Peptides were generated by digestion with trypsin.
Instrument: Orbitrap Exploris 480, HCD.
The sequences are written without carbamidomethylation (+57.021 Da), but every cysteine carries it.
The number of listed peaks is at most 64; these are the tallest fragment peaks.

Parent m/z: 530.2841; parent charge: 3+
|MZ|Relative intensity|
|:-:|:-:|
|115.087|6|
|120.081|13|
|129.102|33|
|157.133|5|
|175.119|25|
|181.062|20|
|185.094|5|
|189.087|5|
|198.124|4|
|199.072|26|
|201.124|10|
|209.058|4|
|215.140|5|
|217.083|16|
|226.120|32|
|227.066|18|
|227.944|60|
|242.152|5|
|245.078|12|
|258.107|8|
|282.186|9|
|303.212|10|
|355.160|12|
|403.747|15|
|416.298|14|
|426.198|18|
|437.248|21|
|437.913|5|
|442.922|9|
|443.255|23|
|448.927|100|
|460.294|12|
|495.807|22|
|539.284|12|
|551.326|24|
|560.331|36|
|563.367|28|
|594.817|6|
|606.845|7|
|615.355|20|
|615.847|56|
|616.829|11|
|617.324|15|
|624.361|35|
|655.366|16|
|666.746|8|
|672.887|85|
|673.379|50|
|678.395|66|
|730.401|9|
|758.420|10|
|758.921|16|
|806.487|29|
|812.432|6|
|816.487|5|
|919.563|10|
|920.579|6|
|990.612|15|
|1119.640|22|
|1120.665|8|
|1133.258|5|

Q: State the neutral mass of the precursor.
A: First m/z − 1.00728, then × 3: 1587.830 Da.

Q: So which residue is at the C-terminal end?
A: Arginine, symbol R.

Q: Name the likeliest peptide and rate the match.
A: EDPQEALKDFLKR
ID confidence: 0.99

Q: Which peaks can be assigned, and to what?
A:
120.08: immonium F
175.12: y1
198.12: int PQ-CO
217.08: a2
226.12: int PQ
227.07: b2-H2O
245.08: b2
258.11: int QE
282.19: y4 2+
303.21: y2
355.16: int PQE
403.75: y6 2+
416.30: y3
426.20: int PQEA
448.93: y11 3+
460.29: y7 2+
495.81: y8 2+
539.28: int PQEAL
551.33: y9-H2O 2+
560.33: y9 2+
563.37: y4
615.36: y10-H2O 2+
615.85: y10-NH3 2+
624.36: y10 2+
672.89: y11 2+
678.40: y5
730.40: y12 2+
806.49: y6
919.56: y7
990.61: y8
1119.64: y9